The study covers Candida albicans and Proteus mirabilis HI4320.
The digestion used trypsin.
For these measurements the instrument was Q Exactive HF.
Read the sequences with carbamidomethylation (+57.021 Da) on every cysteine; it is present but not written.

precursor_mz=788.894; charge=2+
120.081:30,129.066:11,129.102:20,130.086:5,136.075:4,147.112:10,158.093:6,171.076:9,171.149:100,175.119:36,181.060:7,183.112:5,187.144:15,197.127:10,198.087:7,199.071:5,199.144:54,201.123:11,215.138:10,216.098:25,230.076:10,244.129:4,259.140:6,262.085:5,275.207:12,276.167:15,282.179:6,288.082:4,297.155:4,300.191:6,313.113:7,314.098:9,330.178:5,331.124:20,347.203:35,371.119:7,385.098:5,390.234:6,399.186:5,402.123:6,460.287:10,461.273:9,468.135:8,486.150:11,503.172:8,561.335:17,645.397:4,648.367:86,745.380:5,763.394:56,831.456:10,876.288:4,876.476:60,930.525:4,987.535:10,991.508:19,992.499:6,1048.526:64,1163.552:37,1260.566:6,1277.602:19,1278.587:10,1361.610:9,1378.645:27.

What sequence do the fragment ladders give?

The precursor, m/z 788.894 with charge state 2+, has neutral mass 1575.773 Da.

With water plus a proton (19.018) as the starting point, the y ladder from the C-terminus reads:
y1 175.119: +156.101 = R
y2 276.167: +101.048 = T
y3 347.203: +71.036 = A
y4 460.287: +113.084 = L/I
y5 561.335: +101.048 = T
y6 648.367: +87.032 = S
y7 763.394: +115.027 = D
y8 876.476: +113.082 = L/I
y9 991.508: +115.032 = D
y10 1048.526: +57.018 = G
y11 1163.552: +115.026 = D
y12 1277.602: +114.050 = N
y13 1378.645: +101.043 = T
Spacing between the final y ion and MH+: 198.14 = a gap consistent with V + V

Beginning at a proton (1.007), read the b ions from the N-terminus:
b2 199.144: +198.137 = a gap consistent with V + V
b3 300.191: +101.047 = T

Putting the steps together: [198.137 Da]TNDGDLDSTLATR. This is not a full sequence. Read L as L or I.

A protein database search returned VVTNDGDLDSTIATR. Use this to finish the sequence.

VV weighs 198.137, for the gap of 198.137.
Calculated mass 1575.774 Da; observed 1575.773 Da.

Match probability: 99%
Identified fragments:
171.15: a_2
648.37: y_6
1048.53: y_10
876.48: y_8
763.39: y_7
199.14: b_2
1163.55: y_11
175.12: y_1
347.20: y_3
1378.65: y_13
216.10: internal TN
331.12: internal TND
1277.60: y_12
991.51: y_9
561.34: y_5
276.17: y_2
187.14: internal TI-CO
201.12: internal VT
460.29: y_4
197.13: internal TI-H2O
230.08: internal ND
215.14: internal TI
1361.61: y_13-NH3
198.09: internal TN-H2O
313.11: internal TND-H2O
300.19: b_3
402.12: internal NDGD
282.18: b_3-H2O
1260.57: y_12-NH3
259.14: y_2-NH3
158.09: y_1-NH3
330.18: y_3-NH3
183.11: internal VT-H2O
745.38: y_7-H2O
288.08: internal DGD